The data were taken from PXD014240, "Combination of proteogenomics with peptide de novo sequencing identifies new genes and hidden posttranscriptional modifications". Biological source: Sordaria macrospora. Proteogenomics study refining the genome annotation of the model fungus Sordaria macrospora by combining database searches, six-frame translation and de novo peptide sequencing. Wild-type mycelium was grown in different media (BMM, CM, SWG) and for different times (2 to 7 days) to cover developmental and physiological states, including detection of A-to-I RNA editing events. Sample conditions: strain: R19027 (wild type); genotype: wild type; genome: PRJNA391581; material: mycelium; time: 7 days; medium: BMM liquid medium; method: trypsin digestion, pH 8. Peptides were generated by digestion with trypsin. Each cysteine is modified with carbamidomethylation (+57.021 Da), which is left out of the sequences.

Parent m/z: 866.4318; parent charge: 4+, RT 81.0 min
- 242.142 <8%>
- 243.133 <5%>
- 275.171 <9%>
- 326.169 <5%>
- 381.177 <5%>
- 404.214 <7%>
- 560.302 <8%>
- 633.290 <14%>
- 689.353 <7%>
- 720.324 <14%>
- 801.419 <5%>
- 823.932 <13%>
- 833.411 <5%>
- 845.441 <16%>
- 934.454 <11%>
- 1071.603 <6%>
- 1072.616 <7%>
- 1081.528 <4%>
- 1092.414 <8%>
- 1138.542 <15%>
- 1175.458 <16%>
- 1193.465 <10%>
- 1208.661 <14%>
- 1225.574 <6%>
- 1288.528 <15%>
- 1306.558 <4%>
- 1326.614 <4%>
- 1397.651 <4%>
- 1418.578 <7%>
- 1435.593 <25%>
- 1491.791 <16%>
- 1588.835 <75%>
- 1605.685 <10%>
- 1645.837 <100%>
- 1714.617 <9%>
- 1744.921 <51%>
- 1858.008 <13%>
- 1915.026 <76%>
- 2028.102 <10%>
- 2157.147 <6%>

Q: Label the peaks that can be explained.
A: 243.133 (IE internal); 275.171 (y3); 326.169 (b3-H2O); 381.177 (PPAD internal); 404.214 (y4); 560.302 (y6); 689.353 (y7); 845.441 (y9); 1071.603 (y11); 1092.414 (b10); 1175.458 (b11-H2O); 1193.465 (b11); 1208.661 (y12); 1288.528 (b12-H2O); 1306.558 (b12); 1418.578 (b13-NH3); 1435.593 (b13); 1491.791 (y15); 1588.835 (y16); 1605.685 (b15); 1645.837 (y17); 1744.921 (y18); 1858.008 (y19); 1915.026 (y20); 2028.102 (y21); 2157.147 (y22)

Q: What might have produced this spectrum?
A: ETIEGEM[+15.9949]NGDTIEIGIVGPPADHLLGVEGVEGAK 99%
Apparently also in the isolation window: GAIISAAGDSTWAATSGFTLSPEEMK (3+, m/z 866.75): 633.290 (y5); 720.324 (y6); 833.411 (y7); 934.454 (y8); 1081.528 (y9); 1138.542 (y10); 1225.574 (y11); 1397.651 (y13)